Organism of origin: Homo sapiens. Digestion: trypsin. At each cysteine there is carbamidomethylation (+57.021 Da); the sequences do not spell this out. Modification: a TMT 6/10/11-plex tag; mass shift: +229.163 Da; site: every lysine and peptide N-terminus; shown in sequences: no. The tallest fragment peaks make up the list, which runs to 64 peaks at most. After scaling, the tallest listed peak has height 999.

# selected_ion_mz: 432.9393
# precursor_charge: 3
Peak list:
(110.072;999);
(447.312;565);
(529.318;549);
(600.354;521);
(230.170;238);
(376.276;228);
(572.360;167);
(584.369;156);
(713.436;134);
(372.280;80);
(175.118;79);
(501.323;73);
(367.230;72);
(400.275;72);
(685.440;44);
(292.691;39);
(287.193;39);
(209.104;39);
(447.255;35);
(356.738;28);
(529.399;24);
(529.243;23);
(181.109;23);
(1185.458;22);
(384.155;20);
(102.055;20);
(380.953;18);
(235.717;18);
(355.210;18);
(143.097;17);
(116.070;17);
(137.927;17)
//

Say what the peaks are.
376.276 → y1 +K
447.312 → y2 +A
584.369 → y3 +H
292.691 → y3²⁺
287.193 → b1 +G
400.275 → b2 +L
529.318 → b3 +E
600.354 → b4 +A
713.436 → b5 +I
372.280 → a2
501.323 → a3
572.360 → a4
685.440 → a5
181.109 → internal HA-CO
209.104 → internal HA
102.055 → immonium E
110.072 → immonium H
230.170 → tag ion

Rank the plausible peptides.
1. GLEAIHAK [0.99]

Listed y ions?
y1, y2 and y3.